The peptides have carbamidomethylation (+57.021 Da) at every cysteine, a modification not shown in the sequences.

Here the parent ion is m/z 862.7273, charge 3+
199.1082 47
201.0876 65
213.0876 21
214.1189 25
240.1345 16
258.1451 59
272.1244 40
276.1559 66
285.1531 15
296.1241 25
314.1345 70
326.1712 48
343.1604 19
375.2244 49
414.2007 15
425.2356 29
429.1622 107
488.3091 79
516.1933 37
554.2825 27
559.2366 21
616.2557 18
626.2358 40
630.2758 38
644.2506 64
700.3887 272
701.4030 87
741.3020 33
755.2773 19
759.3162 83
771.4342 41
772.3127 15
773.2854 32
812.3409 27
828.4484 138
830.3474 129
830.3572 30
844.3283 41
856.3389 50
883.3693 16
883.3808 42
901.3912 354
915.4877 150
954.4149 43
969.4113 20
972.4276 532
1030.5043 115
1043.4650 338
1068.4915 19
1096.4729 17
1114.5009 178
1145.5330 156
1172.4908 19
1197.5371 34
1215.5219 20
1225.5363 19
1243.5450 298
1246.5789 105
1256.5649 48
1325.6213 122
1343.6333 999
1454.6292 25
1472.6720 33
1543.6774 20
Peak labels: 276.1559 y2 +EK | 375.2244 y3 +V | 488.3091 y4 +L | 700.3887 y6 +PD | 828.4484 y8 +GA | 915.4877 y9 +S | 1030.5043 y10 +D | 1145.5330 y11 +D | 1246.5789 y12 +T | 1343.6333 y13 +P | 1472.6720 y14 +E | 559.2366 b5 | 630.2758 b6 +A | 759.3162 b7 +E | 830.3572 b8 +A | 901.3912 b9 +A | 972.4276 b10 +A | 1043.4650 b11 +A | 1114.5009 b12 +A | 1243.5450 b13 +E | 258.1451 y2-18 | 1325.6213 y13-18 | 741.3020 b7-18 | 812.3409 b8-18 | 883.3808 b9-18 | 954.4149 b10-18 | 1225.5363 b13-18 | 199.1082 int. PT | 201.0876 int. EA | 213.0876 int. PD | 214.1189 int. AAA | 272.1244 int. AEA | 296.1241 int. PTD-18 | 314.1345 int. PTD | 326.1712 int. PDL | 343.1604 int. AEAA | 429.1622 int. PTDD | 516.1933 int. PTDDS | 554.2825 int. PDLVE
Sequence: KDGEEAEAAAAAEPTDDSGAPDLVEK [secure, 99%]
Mods: none; Theoretical neutral mass: 2585.1617 Da; Precursor error: -0.6 ppm; Share of listed intensity explained: 85%; Cleavages seen: 18 of 25

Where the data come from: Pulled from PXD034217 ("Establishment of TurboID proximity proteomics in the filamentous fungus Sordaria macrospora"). The sample comes from Sordaria macrospora. The sample: material: mycelium; medium: Sordaria Westergaard's medium with 50 nM biotin and 40 mg/L arginine; time: 4 days growth; treatment: biotin boost 10 µM, 30 min; extract: biotin affinity purification (Strep-Tactin). The proteins underwent trypsin digestion. Instrument: Q Exactive HF. Fragment m/z values are singly charged equivalents where a charge could be assigned, and as recorded otherwise.